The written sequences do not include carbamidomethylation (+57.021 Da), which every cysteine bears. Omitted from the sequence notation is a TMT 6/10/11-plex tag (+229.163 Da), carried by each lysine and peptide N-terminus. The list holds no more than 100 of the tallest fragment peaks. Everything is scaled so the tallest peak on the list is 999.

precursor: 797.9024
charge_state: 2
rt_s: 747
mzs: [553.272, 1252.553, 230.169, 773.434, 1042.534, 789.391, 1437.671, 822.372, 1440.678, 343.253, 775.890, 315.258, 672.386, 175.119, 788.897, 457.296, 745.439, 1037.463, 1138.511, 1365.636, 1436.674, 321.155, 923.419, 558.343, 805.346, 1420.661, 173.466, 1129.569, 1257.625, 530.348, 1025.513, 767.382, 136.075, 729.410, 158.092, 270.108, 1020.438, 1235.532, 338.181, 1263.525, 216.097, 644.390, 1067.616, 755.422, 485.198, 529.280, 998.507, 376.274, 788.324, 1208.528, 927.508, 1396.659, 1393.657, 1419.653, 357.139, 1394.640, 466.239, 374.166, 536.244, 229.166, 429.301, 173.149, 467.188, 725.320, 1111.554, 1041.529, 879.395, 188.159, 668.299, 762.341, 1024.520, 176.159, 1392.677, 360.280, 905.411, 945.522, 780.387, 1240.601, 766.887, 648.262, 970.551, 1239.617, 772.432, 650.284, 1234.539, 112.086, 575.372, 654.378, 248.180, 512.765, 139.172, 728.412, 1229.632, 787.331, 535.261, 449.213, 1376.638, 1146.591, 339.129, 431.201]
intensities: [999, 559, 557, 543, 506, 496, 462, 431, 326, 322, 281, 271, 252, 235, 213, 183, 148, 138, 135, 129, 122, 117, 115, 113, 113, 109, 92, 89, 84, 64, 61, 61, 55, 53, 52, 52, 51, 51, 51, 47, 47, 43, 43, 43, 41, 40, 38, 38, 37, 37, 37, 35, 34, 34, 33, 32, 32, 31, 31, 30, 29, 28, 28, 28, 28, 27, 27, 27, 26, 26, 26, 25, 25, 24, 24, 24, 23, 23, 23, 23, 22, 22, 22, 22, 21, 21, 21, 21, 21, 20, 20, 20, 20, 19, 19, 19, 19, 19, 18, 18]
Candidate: INTNTPGDSQYR
Reliability: 99%
Molecular formula: C64[13C]4H108N19[15N]O24
Theoretical neutral mass: 1593.7950 Da
Protein: Phospholipase (CTHT_0038480, G0S8L2)
Position in protein: 568-579
Order taken from the database: none
Ion assignments: y4 at 553.27 | y11 at 1252.55 | whole tag at 230.17 | b5 at 773.43 | b8 at 1042.53 | parent-NH3^2 at 789.39 | y7 at 822.37 | b1 at 343.25 | a1 at 315.26 | b4 at 672.39 | y1 at 175.12 | parent-H2O^2 at 788.90 | b2 at 457.30 | a5 at 745.44 | y9 at 1037.46 | y10 at 1138.51 | y2-NH3 at 321.16 | y8 at 923.42 | b3 at 558.34 | y7-NH3 at 805.35 | b9 at 1129.57 | b10 at 1257.63 | a3 at 530.35 | b8-NH3 at 1025.51 | imm(Y) at 136.08 | y1-NH3 at 158.09 | int. PGD at 270.11 | y9-NH3 at 1020.44 | y11-NH3 at 1235.53 | y2 at 338.18 | int. NT at 216.10 | a4 at 644.39 | b5-H2O at 755.42 | int. PGDSQ at 485.20 | b7 at 927.51 | int. PGDS at 357.14 | y3 at 466.24 | y4-NH3 at 536.24 | a2 at 429.30 | y6 at 725.32 | b9-H2O at 1111.55 | y5 at 668.30 | b8-H2O at 1024.52 | y8-H2O at 905.41 | b10-NH3 at 1240.60 | int. PGDSQY at 648.26 | b10-H2O at 1239.62 | y5-H2O at 650.28 | y11-H2O at 1234.54 | imm(R-NH3) at 112.09 | b4-H2O at 654.38 | a10 at 1229.63 | y4-H2O at 535.26 | y3-NH3 at 449.21

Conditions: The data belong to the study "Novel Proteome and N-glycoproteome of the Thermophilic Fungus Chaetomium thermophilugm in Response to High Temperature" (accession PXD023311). Derived from Thermochaetoides thermophila. Conditions of this sample: strain: CGMCC 3.17990; material: mycelium; medium: CCM medium; time: 3 days growth; temperature: 30, 50 and 55 °C mixed in one TMT set; fraction: 18. Enzymatic digestion was performed using trypsin. Fragmentation by HCD; spectra measured on Q Exactive Plus.